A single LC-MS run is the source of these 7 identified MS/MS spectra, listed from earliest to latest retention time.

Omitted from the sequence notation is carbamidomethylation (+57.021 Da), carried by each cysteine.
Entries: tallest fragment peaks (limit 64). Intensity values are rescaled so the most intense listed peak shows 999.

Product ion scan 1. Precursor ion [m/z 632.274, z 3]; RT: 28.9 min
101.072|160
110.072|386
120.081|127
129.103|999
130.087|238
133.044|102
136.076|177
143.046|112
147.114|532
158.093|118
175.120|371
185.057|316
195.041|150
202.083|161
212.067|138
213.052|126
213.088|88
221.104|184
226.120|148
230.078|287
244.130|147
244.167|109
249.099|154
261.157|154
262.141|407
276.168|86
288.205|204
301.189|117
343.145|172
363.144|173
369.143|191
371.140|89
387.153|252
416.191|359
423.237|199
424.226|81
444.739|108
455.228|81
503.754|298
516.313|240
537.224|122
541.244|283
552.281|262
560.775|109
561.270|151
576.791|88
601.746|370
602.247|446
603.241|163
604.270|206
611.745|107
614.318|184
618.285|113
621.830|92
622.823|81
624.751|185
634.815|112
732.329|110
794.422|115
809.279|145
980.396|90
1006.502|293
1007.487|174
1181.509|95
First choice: DNSNNNDNPDNKEFTR as its M+1 isotope
Match probability: 0.98
Calculated mass: 1892.7885 Da
Share of listed intensity explained: 24%
Protein: Mcu1p (MCU1, Q5AKZ4)
Ion assignments: y1 (175.120); y8 2+ (503.754); y8 (1006.502); b2 (230.078); y4 (552.281); y3 (423.237); a2 (202.083); b2-H2O (212.067); imm. F (120.081); b2-NH3 (213.052); y1-NH3 (158.093); y6 (794.422); y10 2+ (618.285); y12 2+ (732.329); y9 2+ (560.775); y2 (276.168); y7 2+ (455.228)

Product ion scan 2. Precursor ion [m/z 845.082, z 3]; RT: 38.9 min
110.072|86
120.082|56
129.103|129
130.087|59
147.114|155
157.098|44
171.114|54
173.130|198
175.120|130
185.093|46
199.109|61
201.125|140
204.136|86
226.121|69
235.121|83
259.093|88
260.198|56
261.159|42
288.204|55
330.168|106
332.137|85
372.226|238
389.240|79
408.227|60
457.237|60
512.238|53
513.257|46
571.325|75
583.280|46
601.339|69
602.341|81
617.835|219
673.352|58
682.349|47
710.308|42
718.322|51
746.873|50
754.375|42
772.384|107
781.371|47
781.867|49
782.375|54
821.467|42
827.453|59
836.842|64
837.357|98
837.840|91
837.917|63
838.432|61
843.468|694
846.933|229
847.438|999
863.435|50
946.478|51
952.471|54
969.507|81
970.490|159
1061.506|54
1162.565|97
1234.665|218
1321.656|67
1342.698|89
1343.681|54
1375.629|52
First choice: KKDDSPTPTPSSQTDTNNEVEIK as its M+2 isotope
Match probability: 0.90
Calculated mass: 2530.2035 Da
Share of listed intensity explained: 22%
Protein: ATP-binding cassette glutathione S-conjugate transporter (YCF1, A0A1D8PR42)
Ion assignments: b3 (372.226); b9 (970.490); y1 (147.114); b2 2+ (129.103); b7 (772.384); y10 (1162.565); b4-H2O 2+ (235.121); y3 (389.240); y1-NH3 (130.087); y2 (260.198); y14 2+ 2nd isotope (782.375); y9 (1061.506); b9-H2O (952.471); y8 (946.478); y14 2+ isotope (781.867); y14 2+ (781.371); b7-H2O (754.375)

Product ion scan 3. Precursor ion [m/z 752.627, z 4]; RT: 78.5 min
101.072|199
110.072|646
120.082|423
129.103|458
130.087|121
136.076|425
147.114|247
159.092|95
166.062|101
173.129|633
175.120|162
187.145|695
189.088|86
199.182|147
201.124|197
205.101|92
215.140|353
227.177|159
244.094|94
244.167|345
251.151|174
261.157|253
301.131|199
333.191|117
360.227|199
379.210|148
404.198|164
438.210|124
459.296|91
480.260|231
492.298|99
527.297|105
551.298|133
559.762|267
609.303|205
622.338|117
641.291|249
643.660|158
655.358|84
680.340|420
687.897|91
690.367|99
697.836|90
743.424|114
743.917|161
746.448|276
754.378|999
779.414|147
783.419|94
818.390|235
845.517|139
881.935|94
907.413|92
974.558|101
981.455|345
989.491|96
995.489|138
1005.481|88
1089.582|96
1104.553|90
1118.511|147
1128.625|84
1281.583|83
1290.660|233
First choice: IHQLYQFTDVAEVHAHEHLSQVYDK
Match probability: 0.90
Calculated mass: 3006.4624 Da
Share of listed intensity explained: 24%
Protein: Uncharacterized protein (CAALFM_CR05200CA, Q59KQ3)
Ion assignments: imm. H (110.072); y1-H2O (129.103); imm. Y (136.076); imm. F (120.082); y1 (147.114); imm. Q (101.072); b2 (251.151); b3 (379.210); y1-NH3 (130.087); b4 (492.298); y15 2+ (881.935); b6 (783.419); b5 (655.358)

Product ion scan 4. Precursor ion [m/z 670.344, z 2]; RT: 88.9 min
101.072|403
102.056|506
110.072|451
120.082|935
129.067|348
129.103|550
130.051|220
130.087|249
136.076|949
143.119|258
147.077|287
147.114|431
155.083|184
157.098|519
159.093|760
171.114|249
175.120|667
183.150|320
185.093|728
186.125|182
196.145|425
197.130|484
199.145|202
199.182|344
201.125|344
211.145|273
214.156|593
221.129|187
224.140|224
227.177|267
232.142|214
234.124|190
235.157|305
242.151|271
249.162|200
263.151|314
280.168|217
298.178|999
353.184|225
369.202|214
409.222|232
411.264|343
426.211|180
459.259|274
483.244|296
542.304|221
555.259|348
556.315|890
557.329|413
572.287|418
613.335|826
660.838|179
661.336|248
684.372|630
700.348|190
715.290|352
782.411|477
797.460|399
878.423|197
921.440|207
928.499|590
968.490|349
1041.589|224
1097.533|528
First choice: QIEWLWNHGR as its M+1 isotope
Match probability: 0.99
Calculated mass: 1337.6629 Da
Share of listed intensity explained: 28%
Protein: Cullin (CDC53, Q5AJB7)
Ion assignments: imm. W (159.093); y1 (175.120); a2 (214.156); y8 (1097.533); imm. E (102.056); y6 (782.411); imm. H (110.072); a1 (101.072); y7 (968.490); y4 (483.244); b2 (242.151); precursor-H2O 2+ isotope (661.336); b3-H2O (353.184); b2-H2O (224.140); int(IEWL) (542.304); y2 (232.142); y3 (369.202); precursor-H2O 2+ (660.838)

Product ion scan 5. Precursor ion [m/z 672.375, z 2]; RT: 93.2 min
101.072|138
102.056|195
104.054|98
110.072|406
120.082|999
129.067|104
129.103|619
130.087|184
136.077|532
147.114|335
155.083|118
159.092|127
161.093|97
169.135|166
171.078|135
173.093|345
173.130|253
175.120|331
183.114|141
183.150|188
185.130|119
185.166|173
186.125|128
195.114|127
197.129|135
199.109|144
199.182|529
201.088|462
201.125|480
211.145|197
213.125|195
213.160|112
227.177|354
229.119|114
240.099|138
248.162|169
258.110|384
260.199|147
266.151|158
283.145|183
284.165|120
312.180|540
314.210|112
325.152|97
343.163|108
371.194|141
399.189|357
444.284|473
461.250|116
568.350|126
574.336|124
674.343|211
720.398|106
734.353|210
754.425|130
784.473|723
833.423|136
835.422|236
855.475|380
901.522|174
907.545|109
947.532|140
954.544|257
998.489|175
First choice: TSSIVTTLLDHR as its M+1 isotope
Match probability: 0.90
Calculated mass: 1341.7252 Da
Share of listed intensity explained: 18%
Protein: Regulator of cytoskeleton and endocytosis (RVS161, A0A8H6F4S5)
Ion assignments: y2 (312.180); imm. H (110.072); b3-H2O (258.110); y7 (855.475); y1 (175.120); y8 (954.544); b4-H2O (371.194); b2-H2O (171.078); y6 (754.425); a2 (161.093)

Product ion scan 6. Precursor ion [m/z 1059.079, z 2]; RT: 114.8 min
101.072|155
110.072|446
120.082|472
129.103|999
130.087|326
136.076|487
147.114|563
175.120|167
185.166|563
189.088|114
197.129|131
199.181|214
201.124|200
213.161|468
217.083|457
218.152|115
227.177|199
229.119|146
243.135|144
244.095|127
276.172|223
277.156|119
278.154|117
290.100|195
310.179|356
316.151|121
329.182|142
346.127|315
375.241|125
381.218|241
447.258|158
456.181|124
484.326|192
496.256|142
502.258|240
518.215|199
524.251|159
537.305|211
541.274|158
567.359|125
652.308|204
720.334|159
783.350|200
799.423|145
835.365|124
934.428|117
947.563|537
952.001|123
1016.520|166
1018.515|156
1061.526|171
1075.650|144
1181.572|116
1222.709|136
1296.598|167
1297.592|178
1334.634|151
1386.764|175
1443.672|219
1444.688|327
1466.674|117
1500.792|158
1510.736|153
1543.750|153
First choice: LVSSDIDYFKPVTIGVAYK as its M+2 isotope
Match probability: 0.99
Calculated mass: 2114.1300 Da
Share of listed intensity explained: 44%
Ion assignments: y1-H2O (129.103); a2 (185.166); y1 (147.114); y9 (947.563); imm. Y (136.076); imm. F (120.082); b2 (213.161); y2 (310.179); y1-NH3 (130.087); y3 (381.218); b5 (502.258); y5 (537.305); int(SSD) (290.100); y13 (1500.792); y10 (1075.650); y11 (1222.709); y17 2+ (952.001); int(SDI) (316.151)

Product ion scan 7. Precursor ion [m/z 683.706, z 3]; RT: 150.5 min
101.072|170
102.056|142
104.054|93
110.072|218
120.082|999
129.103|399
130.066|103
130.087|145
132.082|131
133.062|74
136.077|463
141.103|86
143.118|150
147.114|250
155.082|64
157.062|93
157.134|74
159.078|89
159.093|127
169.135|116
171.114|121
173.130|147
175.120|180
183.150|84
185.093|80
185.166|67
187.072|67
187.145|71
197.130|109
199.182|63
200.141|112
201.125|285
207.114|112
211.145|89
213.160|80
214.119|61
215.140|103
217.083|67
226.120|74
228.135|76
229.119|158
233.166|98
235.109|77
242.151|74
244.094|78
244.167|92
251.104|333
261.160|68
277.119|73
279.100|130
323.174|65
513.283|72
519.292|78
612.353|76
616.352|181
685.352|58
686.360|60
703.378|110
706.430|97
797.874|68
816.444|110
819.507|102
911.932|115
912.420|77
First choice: HTLFLFGLSDTLSPPQFK as its M+1 isotope
Match probability: 0.85
Calculated mass: 2047.0779 Da
Share of listed intensity explained: 34%
Protein: Arp9p (ARP9, Q5A9X7)
Ion assignments: imm. F (120.082); y1-H2O (129.103); y1 (147.114); imm. H (110.072); y5 (616.352); imm. Q (101.072); y1-NH3 (130.087); b7 (816.444); y6 (703.378); y4 (519.292); b5 (612.353); int(PPQ) (323.174); y6-NH3 (686.360)

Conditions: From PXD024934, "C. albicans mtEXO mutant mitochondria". This sample is of Candida albicans origin. Recorded for this sample: material: isolated mitochondria; extract: FASP trypsin digest. Protease used: trypsin. Which instrument and fragmentation? LTQ Orbitrap Elite and HCD.